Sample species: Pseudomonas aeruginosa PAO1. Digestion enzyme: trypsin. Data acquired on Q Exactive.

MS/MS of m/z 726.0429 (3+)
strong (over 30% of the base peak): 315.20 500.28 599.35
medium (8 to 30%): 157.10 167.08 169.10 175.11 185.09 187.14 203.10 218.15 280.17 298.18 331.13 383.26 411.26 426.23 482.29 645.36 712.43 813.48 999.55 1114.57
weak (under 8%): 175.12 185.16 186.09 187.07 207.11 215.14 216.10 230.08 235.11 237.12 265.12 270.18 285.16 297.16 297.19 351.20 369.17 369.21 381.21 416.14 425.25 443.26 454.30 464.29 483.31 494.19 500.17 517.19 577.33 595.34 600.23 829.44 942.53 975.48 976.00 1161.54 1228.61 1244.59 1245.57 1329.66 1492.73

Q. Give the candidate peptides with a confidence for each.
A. TTPSIIAYTNDGETLVGQPAK
Confidence in the match: almost certain

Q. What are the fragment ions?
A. y_2 = 218.15, y_3 = 315.20, y_4 = 443.26, y_6 = 599.35, y_7 = 712.43, y_8 = 813.48, y_9 = 942.53, y_10 = 999.55, y_11 = 1114.57, y_12 = 1228.61, y_13 = 1329.66, y_14 = 1492.73, b_2 = 203.10, y_3-H2O = 297.19, y_3-NH3 = 298.18, y_4-H2O = 425.25, y_4-NH3 = 426.23, b_2-H2O = 185.09, b_4-H2O = 369.17, b_6-H2O = 595.34, b_8-H2O = 829.44, a_2 = 175.11, internal VG = 157.10, internal PA = 169.10, internal GQ = 186.09, internal GE = 187.07, internal TL-CO = 187.14, internal AY-CO = 207.11, internal TL = 215.14, internal TN = 216.10, internal ND = 230.08, internal AY = 235.11, internal YT-CO = 237.12, internal YT = 265.12, internal LVG = 270.18, internal VGQ = 285.16, internal QPA = 297.16, internal TND = 331.13, internal PSII = 411.26, internal NDGE = 416.14, internal PSIIA = 482.29, internal YTND = 494.19, internal PSIIAY = 645.36

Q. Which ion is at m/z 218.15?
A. What appears at m/z 218.15 is y_2, namely the last 2 residues (AK), charge 1+.

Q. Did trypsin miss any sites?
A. No, none.

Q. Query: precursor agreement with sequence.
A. The calculated m/z equals 726.0426; accordingly, the error equals +0.4 ppm.

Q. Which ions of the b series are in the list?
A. b2.